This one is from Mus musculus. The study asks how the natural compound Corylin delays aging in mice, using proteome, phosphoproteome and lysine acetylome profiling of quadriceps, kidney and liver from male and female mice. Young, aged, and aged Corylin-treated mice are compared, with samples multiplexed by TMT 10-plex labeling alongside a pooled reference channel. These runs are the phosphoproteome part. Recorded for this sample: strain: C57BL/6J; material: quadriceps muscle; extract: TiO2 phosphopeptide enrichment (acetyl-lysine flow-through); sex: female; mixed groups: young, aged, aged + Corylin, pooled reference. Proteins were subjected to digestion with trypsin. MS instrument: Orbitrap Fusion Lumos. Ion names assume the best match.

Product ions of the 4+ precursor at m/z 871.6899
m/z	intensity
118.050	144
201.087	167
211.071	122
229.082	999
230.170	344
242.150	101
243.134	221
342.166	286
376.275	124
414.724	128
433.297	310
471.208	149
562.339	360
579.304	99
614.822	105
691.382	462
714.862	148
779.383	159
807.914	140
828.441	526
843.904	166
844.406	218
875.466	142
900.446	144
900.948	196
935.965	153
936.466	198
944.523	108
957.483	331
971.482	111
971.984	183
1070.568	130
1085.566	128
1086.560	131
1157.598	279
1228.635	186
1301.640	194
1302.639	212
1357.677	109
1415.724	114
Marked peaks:
ion	m/z
int EA	201.09
intact tag	230.17
int LQ	242.15
int IE	243.13
y1	376.28
y5^2	414.72
y2	433.30
y3	562.34
y8^2	579.30
y9^2	614.82
y4	691.38
y11^2	714.86
y12^2	779.38
y5	828.44
y13^2	843.90
y13^2 iso1	844.41
y14^2	900.45
y14^2 iso1	900.95
y15^2	935.97
y15^2 iso1	936.47
y6	957.48
y16^2	971.48
y16^2 iso1	971.98
y7	1070.57
b6	1085.57
b6 iso1	1086.56
y8	1157.60
y9	1228.64
b8	1301.64
b8 iso1	1302.64
y10	1357.68
Putative peptide: (tmt)-QIEQEK(succ)SELQAALEEAEASLEHEEGK(tmt), probability 90%
Modified residues: a TMT 6/10/11-plex tag on the N-terminus, succinylation on K6 and a TMT 6/10/11-plex tag on K26
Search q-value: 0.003
Neutral mass: 3482.730 Da
Order not shown by the fragments: Q1-K6, S7-E8, L9-Q10